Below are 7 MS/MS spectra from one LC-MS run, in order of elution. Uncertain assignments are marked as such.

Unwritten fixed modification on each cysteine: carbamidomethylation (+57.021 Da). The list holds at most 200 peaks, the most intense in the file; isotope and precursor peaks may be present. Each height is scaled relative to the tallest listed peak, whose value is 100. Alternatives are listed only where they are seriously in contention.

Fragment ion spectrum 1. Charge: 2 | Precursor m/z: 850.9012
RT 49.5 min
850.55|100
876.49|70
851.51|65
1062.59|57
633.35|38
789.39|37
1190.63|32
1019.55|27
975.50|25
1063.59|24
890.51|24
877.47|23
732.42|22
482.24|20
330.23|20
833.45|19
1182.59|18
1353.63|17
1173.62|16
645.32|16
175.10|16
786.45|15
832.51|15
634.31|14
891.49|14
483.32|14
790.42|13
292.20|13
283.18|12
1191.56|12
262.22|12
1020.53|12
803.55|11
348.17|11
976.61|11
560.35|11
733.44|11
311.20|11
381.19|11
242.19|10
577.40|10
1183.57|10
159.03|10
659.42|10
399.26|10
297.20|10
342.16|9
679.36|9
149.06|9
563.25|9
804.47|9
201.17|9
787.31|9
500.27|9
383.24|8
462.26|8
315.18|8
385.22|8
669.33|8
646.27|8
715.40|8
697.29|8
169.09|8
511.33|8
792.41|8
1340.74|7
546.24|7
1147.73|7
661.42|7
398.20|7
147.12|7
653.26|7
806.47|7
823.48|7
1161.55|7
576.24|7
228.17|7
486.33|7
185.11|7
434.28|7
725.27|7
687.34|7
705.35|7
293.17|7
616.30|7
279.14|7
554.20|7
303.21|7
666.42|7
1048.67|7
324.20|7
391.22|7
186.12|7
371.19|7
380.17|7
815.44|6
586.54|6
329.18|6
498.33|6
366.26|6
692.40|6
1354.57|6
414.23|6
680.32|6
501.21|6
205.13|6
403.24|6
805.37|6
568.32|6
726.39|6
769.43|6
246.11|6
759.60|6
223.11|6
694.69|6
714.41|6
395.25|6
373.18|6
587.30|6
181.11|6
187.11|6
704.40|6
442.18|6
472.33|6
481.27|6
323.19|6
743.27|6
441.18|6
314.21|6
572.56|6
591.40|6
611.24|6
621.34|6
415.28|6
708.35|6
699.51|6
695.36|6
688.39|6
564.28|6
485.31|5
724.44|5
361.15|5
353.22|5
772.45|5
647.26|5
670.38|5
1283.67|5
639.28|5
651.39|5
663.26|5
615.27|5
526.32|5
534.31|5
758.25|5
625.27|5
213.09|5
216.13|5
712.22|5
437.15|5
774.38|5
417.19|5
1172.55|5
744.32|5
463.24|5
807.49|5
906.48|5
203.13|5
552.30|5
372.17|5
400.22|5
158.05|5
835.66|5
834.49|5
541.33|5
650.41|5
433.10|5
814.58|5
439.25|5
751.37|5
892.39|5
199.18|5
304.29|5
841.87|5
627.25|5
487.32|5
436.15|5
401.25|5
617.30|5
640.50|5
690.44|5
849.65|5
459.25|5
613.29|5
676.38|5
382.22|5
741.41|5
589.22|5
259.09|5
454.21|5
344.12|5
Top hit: LSFYQSVSPEQ[Deamidated]MQR
Confidence: 95%
Mods: deamidation on Q11 | Molecular formula: C74H113N19O25S | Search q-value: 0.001 | Neutral mass: 1699.788 Da
What each peak is: 175.10 -> y1 | 201.17 -> b2 | 303.21 -> y2 | 330.23 -> b3-H2O | 348.17 -> b3 | 417.19 -> y3-NH3 | 434.28 -> y3 | 511.33 -> b4 | 546.24 -> y4-NH3 | 563.25 -> y4 | 621.34 -> b5-H2O | 639.28 -> b5 | 692.40 -> y5 | 708.35 -> b6-H2O | 726.39 -> b6 | 772.45 -> y6-NH3 | 789.39 -> y6 | 790.42 -> y6 isotope | 876.49 -> y7 | 877.47 -> y7 isotope | 975.50 -> y8 | 976.61 -> y8 isotope | 1062.59 -> y9 | 1063.59 -> y9 isotope | 1172.55 -> y10-H2O | 1190.63 -> y10 | 1191.56 -> y10 isotope | 1353.63 -> y11 | 1354.57 -> y11 isotope

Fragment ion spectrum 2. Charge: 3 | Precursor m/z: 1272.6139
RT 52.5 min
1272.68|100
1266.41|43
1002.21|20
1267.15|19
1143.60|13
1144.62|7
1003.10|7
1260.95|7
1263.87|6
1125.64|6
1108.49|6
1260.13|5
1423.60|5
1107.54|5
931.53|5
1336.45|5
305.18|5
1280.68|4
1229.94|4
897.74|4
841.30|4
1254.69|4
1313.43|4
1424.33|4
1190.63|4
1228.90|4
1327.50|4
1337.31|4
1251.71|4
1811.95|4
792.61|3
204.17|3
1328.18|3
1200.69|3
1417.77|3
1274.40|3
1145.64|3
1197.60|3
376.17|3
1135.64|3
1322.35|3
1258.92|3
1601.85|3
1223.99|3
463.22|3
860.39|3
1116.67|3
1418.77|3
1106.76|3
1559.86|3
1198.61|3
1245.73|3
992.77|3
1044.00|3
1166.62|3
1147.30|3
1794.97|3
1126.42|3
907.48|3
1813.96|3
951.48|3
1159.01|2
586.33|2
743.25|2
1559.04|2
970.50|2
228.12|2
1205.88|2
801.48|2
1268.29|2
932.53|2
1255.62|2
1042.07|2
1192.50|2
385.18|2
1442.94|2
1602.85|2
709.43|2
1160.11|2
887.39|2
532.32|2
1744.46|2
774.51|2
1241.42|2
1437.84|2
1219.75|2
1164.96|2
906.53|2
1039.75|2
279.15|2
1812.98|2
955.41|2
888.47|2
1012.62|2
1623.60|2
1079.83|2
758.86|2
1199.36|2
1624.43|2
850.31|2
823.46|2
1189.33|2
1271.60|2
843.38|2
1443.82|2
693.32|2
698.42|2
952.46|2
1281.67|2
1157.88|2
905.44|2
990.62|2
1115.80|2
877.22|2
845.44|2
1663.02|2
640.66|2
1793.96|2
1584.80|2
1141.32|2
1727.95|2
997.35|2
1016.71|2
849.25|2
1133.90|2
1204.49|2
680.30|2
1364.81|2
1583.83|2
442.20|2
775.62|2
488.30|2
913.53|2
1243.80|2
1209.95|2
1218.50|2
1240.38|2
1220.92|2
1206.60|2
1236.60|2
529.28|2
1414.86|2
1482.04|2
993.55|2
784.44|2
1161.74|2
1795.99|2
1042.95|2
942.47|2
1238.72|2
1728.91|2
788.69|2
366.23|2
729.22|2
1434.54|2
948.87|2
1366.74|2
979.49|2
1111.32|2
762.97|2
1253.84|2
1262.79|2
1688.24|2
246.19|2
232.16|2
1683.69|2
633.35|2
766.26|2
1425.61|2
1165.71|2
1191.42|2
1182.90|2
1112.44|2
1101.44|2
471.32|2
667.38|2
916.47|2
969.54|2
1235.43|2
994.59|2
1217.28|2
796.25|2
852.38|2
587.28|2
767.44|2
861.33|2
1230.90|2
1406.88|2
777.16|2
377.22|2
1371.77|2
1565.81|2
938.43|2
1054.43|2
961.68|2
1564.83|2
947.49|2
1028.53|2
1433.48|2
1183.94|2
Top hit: EPVDKEGVDYRDVVPLPPFEDHHPDFSYASATGK isolated at M+2
Confidence: 99%
Mods: none | Molecular formula: C172H249N43O56 | Neutral mass: 3814.820 Da (M+2 peak)
What each peak is: 204.17 -> y2 | 305.18 -> y3 | 463.22 -> y5 | 698.42 -> b6 | 784.44 -> y8 | 897.74 -> b16-H2O++ | 931.53 -> y9 | 932.53 -> y9 isotope | 969.54 -> b9 | 1002.21 -> y18++ | 1143.60 -> y11 | 1144.62 -> y11 isotope | 1254.69 -> y23-H2O++ | 1263.87 -> y23++ | 1266.41 -> precursor-H2O+++ | 1267.15 -> b22++ | 1280.68 -> y12 | 1281.67 -> y12 isotope | 1336.45 -> b23++ | 1417.77 -> y13 | 1418.77 -> y13 isotope | 1423.60 -> y25++ | 1601.85 -> b14 | 1602.85 -> b14 isotope | 1811.95 -> b16 | 1812.98 -> b16 isotope

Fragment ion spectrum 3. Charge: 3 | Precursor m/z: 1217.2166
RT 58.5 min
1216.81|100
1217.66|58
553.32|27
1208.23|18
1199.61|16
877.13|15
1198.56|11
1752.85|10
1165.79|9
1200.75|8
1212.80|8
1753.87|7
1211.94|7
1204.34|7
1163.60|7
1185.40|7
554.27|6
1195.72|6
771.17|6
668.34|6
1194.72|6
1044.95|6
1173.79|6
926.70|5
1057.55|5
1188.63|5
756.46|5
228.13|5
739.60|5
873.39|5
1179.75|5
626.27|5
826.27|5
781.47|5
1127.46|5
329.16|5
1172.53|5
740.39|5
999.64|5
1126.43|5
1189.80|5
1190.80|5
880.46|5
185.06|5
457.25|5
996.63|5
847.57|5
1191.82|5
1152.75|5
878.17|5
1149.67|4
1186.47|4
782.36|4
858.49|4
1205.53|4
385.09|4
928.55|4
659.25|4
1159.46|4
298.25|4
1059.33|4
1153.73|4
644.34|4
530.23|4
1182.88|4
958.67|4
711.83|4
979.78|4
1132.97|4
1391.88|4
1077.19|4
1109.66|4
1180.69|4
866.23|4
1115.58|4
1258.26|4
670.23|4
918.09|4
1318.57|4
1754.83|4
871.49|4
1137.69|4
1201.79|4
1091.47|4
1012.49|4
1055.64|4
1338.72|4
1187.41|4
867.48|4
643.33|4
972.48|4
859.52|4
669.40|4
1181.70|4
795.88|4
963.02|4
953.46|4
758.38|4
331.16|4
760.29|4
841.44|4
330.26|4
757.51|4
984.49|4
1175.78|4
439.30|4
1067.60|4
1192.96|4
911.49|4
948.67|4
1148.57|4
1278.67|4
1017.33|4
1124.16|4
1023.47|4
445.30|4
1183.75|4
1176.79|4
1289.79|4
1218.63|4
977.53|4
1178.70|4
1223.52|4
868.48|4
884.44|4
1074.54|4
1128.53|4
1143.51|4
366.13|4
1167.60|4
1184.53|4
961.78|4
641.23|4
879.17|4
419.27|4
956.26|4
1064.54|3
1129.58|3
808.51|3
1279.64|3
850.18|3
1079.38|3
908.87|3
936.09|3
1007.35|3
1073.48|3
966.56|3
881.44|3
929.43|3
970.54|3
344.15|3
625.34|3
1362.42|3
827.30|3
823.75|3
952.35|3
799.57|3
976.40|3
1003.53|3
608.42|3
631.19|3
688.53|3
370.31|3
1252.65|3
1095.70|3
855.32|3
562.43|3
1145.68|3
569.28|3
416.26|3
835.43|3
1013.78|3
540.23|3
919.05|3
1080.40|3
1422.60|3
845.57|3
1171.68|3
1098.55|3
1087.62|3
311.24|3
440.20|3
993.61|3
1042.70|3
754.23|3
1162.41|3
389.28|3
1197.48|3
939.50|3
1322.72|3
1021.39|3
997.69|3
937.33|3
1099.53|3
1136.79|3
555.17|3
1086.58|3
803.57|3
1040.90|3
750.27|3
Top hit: LALM[Oxidation]DADSGCASDVLCTVPDTTDDDIVLDPSHGR isolated at M+2
Confidence: 90%
Mods: oxidation on M4 | Molecular formula: C148H239N41O60S3 | Neutral mass: 3648.628 Da (M+2 peak)
What each peak is: 185.06 -> b2 | 298.25 -> b3 | 445.30 -> b4 | 553.32 -> y5 | 554.27 -> y5 isotope | 631.19 -> b6 | 668.34 -> y6 | 781.47 -> y7 | 877.13 -> y16++ | 880.46 -> y8 | 881.44 -> y8 isotope | 926.70 -> y17++ | 948.67 -> b18++ | 993.61 -> y9 | 1208.23 -> b12 | 1212.80 -> b23++ | 1223.52 -> y11 | 1338.72 -> y12 | 1422.60 -> b14 | 1752.85 -> y16 | 1753.87 -> y16 isotope

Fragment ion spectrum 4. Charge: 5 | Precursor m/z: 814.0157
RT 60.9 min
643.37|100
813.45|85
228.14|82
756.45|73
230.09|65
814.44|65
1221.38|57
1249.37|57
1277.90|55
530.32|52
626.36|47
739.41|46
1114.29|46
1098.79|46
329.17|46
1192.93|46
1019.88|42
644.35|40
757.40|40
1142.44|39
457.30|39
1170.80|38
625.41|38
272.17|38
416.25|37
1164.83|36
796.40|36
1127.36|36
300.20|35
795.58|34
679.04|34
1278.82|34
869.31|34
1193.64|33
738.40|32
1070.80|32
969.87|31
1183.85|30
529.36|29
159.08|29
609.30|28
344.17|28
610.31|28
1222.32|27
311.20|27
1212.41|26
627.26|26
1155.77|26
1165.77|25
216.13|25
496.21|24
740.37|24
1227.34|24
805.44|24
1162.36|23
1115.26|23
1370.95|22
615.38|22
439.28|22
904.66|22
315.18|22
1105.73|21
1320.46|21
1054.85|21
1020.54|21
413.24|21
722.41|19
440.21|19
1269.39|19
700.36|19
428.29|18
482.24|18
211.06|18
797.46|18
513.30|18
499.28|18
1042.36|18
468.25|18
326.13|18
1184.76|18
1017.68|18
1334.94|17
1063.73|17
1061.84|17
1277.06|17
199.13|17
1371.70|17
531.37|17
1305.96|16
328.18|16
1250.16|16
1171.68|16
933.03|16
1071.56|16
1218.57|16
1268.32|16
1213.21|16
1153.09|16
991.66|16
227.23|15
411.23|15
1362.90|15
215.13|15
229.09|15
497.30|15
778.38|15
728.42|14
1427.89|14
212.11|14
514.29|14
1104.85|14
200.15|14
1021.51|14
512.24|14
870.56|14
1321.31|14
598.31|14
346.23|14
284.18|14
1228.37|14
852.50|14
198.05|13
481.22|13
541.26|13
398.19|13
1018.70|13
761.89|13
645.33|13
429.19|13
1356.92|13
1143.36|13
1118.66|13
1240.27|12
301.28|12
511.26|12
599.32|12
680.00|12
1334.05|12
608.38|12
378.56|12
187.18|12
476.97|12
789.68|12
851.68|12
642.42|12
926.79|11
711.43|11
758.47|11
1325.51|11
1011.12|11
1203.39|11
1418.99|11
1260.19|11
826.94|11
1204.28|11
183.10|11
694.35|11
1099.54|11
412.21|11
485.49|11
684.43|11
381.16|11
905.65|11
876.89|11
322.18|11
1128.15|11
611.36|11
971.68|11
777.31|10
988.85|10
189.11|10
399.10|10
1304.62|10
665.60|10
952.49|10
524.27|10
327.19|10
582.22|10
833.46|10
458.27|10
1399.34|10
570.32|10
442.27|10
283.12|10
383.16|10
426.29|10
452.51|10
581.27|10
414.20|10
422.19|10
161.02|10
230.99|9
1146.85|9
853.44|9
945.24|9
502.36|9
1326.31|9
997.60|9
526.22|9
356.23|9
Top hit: no reliable match
Neutral mass: 4065.042 Da

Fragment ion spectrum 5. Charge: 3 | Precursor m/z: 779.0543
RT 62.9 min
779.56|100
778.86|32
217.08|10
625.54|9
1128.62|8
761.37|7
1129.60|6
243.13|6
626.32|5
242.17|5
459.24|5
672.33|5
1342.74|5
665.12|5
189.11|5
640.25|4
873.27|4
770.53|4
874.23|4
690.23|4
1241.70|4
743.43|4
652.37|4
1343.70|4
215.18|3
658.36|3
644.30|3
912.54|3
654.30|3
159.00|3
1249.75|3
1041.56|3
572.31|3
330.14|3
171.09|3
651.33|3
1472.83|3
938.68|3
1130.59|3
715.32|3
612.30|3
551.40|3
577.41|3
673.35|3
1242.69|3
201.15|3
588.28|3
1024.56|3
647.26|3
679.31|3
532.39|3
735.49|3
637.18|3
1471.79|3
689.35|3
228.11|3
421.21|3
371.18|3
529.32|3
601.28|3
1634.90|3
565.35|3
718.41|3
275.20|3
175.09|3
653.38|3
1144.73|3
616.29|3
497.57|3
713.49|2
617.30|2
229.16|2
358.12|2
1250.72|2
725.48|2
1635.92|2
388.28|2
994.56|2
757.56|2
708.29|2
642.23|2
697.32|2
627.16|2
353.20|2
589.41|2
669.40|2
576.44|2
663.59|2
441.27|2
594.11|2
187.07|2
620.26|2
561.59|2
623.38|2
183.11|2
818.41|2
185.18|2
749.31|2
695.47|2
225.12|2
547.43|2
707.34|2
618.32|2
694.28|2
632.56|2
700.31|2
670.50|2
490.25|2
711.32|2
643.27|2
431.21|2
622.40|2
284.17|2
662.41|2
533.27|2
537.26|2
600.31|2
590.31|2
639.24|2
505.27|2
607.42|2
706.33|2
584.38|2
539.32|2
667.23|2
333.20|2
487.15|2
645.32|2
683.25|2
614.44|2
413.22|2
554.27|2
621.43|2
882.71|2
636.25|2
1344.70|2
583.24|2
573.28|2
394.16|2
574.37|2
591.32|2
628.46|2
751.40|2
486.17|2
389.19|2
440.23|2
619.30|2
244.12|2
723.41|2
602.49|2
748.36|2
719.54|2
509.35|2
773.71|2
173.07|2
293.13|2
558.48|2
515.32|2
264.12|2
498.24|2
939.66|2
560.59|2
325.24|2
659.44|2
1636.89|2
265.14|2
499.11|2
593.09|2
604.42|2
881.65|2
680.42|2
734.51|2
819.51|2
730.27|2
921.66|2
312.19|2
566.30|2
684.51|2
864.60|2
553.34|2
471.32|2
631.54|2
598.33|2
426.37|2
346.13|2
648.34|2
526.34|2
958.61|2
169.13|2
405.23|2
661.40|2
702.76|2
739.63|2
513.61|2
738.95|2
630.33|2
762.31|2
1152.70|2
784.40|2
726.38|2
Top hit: TDLEIQYETLSEEMTYLKK isolated at M+1
Confidence: 90%
Mods: none | Molecular formula: C103H164N22O37S | Neutral mass: 2334.141 Da (M+1 peak)
What each peak is: 189.11 -> a2 | 217.08 -> b2 | 275.20 -> y2 | 312.19 -> b3-H2O | 330.14 -> b3 | 388.28 -> y3 | 441.27 -> b4-H2O | 459.24 -> b4 | 547.43 -> b9++ | 551.40 -> y4 | 554.27 -> b5-H2O | 572.31 -> b5 | 652.37 -> y5 | 672.33 -> y11++ | 700.31 -> b6 | 912.54 -> y7 | 938.68 -> y15++ | 1024.56 -> y8-NH3 | 1041.56 -> y8 | 1128.62 -> y9 | 1129.60 -> y9 isotope | 1241.70 -> y10 | 1242.69 -> y10 isotope | 1342.74 -> y11 | 1343.70 -> y11 isotope | 1471.79 -> y12 | 1472.83 -> y12 isotope | 1634.90 -> y13 | 1635.92 -> y13 isotope

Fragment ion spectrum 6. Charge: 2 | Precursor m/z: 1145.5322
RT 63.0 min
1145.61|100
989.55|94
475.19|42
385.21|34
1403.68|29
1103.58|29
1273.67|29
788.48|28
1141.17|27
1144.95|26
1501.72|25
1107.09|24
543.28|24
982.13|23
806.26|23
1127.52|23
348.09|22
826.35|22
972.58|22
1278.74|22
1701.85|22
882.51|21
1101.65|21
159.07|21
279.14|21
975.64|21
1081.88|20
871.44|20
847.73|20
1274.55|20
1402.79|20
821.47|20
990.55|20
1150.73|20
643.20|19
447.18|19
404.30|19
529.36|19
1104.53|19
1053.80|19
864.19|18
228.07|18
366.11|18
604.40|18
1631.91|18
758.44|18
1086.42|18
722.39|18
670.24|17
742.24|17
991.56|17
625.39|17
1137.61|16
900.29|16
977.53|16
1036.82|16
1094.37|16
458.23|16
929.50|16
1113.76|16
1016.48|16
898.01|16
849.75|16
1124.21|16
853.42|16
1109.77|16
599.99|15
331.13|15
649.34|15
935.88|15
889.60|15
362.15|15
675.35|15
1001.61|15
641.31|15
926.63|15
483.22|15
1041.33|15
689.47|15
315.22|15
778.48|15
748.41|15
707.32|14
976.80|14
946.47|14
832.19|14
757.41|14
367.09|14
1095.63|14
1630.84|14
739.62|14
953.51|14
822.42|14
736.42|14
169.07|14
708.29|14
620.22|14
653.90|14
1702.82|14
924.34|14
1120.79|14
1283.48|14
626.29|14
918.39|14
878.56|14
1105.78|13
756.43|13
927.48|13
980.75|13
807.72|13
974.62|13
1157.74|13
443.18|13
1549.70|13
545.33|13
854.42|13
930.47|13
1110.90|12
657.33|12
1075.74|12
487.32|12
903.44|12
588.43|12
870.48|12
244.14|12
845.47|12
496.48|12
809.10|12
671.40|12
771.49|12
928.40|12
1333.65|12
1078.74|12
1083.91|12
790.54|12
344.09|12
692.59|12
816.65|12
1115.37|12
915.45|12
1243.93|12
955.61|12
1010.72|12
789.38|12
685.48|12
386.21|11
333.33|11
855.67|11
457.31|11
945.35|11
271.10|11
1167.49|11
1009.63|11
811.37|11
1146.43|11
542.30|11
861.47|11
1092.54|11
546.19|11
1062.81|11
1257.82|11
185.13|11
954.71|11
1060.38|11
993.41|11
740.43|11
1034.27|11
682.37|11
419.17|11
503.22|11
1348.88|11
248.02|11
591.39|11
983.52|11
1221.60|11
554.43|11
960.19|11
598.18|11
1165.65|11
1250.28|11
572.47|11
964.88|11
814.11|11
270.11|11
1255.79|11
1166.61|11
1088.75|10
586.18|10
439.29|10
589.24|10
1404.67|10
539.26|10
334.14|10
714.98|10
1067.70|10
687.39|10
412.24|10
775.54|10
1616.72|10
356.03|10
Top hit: CSNLLAEVEGLN[Deamidated]PANSTDQEK
Confidence: 70%
Runners-up: CSNLLAEVEGLNPANSTDQEK isolated at M+1 (15%); CSNLLAEVEGLNPAN[Deamidated]STDQEK (10%)
Neutral mass: 2289.050 Da
What each peak is, assuming the first: 248.02 -> b2 | 344.09 -> b3-H2O | 362.15 -> b3 | 404.30 -> y3 | 457.31 -> b4-H2O | 458.23 -> b4-NH3 | 475.19 -> b4 | 588.43 -> b5 | 620.22 -> y5 | 641.31 -> b6-H2O | 707.32 -> y6 | 771.49 -> b7-NH3 | 788.48 -> b7 | 789.38 -> b7 isotope | 821.47 -> y7 | 870.48 -> b8-NH3 | 989.55 -> y9 | 990.55 -> y9 isotope | 1016.48 -> b9 | 1273.67 -> a12 | 1403.68 -> y13 | 1404.67 -> y13 isotope | 1631.91 -> y15

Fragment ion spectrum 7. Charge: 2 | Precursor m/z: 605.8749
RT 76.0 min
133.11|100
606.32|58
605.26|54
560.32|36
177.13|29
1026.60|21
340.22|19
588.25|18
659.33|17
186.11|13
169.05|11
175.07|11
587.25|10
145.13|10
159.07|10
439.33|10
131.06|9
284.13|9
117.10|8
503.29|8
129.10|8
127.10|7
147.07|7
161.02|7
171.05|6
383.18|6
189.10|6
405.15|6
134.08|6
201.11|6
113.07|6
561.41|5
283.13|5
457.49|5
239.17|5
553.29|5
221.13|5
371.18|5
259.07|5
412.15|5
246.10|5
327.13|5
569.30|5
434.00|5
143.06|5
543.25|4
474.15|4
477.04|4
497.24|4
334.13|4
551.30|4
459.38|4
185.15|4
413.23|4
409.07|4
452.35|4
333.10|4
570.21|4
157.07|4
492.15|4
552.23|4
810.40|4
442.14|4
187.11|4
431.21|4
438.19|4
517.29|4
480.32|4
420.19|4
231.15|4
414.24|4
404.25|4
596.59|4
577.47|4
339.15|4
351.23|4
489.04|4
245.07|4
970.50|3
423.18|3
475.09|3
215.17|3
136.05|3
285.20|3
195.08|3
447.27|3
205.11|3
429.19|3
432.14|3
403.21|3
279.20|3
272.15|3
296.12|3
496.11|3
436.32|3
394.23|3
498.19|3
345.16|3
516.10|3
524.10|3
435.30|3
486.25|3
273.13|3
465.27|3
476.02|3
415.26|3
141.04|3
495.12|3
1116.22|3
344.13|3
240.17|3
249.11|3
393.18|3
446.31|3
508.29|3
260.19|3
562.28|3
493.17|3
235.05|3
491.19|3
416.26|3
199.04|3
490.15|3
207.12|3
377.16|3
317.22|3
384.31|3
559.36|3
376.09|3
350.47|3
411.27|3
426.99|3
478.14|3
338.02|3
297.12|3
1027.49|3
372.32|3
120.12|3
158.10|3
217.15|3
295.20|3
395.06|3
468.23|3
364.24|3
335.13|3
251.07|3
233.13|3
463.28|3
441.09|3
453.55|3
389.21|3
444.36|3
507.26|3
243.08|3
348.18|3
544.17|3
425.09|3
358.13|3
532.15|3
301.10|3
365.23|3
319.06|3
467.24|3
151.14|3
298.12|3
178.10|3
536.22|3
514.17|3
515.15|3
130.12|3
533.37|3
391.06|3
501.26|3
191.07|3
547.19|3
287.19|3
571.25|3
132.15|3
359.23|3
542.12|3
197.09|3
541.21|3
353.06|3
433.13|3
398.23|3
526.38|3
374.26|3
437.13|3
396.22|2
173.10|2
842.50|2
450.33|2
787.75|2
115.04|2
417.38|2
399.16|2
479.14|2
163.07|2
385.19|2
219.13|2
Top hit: QLPIVVGVASAR isolated at M+1
Confidence: 90%
Mods: none | Molecular formula: C54H96N16O15 | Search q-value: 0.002 | Neutral mass: 1209.735 Da (M+1 peak)
What each peak is: 175.07 -> y1 | 246.10 -> y2 | 333.10 -> y3 | 339.15 -> b3 | 404.25 -> y4 | 452.35 -> b4 | 503.29 -> y5 | 551.30 -> b5 | 560.32 -> y6 | 561.41 -> y6 isotope | 659.33 -> y7

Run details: Sample organism: Trypanosoma brucei. The study asks how the organizer protein RESC14 shapes protein interactions within the RNA editing substrate binding complex in Trypanosoma brucei mitochondria. RESC6 and RESC8 were TurboID-tagged in a RESC14 RNAi background, biotinylated mitochondrial proteins were pulled down with streptavidin, and the parental 29-13 cells served as the negative control. Experimental condition: strain: procyclic form 29-13; material: mitochondrial extract; extract: streptavidin pulldown of biotinylated proteins; genotype: RESC6-TurboID, RESC14 RNAi. The proteins underwent trypsin digestion. The instrument in this experiment was Orbitrap Fusion Lumos; ions were fragmented by HCD. Fragment tolerance: 0.5 m/z.